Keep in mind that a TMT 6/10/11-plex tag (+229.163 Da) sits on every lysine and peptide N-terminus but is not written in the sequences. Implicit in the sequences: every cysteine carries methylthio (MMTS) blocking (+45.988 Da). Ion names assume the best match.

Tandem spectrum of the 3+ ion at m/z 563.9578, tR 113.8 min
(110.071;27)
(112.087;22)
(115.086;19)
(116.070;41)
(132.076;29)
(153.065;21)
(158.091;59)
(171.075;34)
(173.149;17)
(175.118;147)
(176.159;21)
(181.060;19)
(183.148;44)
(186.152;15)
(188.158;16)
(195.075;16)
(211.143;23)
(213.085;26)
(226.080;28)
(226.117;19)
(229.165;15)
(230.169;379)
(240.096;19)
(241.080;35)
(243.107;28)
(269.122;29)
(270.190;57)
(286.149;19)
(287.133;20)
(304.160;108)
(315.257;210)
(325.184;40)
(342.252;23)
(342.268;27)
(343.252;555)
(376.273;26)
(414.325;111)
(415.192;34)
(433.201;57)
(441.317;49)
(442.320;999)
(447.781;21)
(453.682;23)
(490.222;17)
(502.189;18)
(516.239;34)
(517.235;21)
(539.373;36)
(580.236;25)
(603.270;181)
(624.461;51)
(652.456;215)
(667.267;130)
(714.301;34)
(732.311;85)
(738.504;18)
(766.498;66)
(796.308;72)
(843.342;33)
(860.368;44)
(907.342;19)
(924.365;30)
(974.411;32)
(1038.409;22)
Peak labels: {"y1": 175.118, "y2": 304.160, "y3": 433.201, "y4": 580.236, "y5": 667.267, "y6": 796.308, "y7": 924.365, "y8": 1038.409, "b1": 343.252, "b2": 442.320, "b3": 539.373, "b4": 652.456, "b5": 766.498, "y1-NH3": 158.091, "y2-H2O": 286.149, "y2-NH3": 287.133, "y3-H2O": 415.192, "y4-CH4SO": 516.239, "y5-CH4SO": 603.270, "y6-CH4SO": 732.311, "y7-CH4SO": 860.368, "y7-NH3": 907.342, "y7-H2O^2": 453.682, "y8-CH4SO": 974.411, "a1": 315.257, "a2": 414.325, "a4": 624.461, "a5": 738.504, "int PL-CO": 183.148, "int PL": 211.143, "int NQ": 243.107, "int PLN": 325.184, "R-NH3 immonium": 112.087, "tag ion": 230.169}
Proposed sequence: LVPLNQESM[Oxidation]EER (prob. 0.99)
PTMs: oxidation on M9; Chemical formula: C68[13C]4H121N18[15N]O25S; Calculated mass: 1688.8606 Da; Mass error: -5.4 ppm; Intensity explained: 84%; Bond coverage: 11 of 11; Protein match: Nuclear pore complex protein Nup93 (Nup93, Q66HC5); Location: 719-730; Neutral mass: 1688.852 Da

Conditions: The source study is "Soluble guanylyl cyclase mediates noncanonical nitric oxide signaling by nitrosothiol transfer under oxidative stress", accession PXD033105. The study covers Mus musculus and Rattus norvegicus. The peptides result from digestion with trypsin. Analysis was carried out on Q Exactive HF.